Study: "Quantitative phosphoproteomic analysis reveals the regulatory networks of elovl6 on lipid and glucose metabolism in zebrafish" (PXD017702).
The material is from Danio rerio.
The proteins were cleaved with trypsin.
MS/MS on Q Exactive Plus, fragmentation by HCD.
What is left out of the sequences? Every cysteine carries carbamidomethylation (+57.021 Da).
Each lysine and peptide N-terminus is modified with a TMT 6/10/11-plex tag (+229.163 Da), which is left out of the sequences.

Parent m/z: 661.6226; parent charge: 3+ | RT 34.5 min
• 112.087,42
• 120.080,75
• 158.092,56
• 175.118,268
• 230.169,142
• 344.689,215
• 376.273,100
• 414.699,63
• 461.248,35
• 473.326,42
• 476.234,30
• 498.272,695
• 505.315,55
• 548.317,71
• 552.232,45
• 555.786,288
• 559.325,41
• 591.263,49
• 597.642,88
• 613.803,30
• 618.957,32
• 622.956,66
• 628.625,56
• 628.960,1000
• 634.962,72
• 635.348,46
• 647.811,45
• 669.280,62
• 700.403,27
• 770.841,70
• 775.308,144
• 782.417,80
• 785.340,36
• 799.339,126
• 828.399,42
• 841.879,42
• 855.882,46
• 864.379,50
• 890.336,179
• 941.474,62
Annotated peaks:
175.12	y1
548.32	y4
635.35	y5
782.42	y6
498.27	y8^2
555.79	y9^2
476.23	b2
591.26	b3
158.09	y1-NH3
461.25	y7-NH3^2
647.81	y11-H3PO4^2
770.84	y13-H3PO4^2
775.31	b5-H3PO4
890.34	b6-H3PO4
552.23	b8-H3PO4^2
669.28	b10-H3PO4^2
799.34	b12-H3PO4^2
855.88	b13-H3PO4^2
628.96	parent-H3PO4^3
112.09	imm. R-NH3
120.08	imm. F
230.17	whole tag
Assignment: DMDS[Phospho]DDGRFSPYLR 0.99
Modifications: phosphorylation on S4 | Chemical formula: C78[13C]4H125N21[15N]O31PS | Precursor mass error: +0.8 ppm | Explained intensity: 76% | Backbone bonds with an ion: 8 of 13 | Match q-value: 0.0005 | Organism: Danio rerio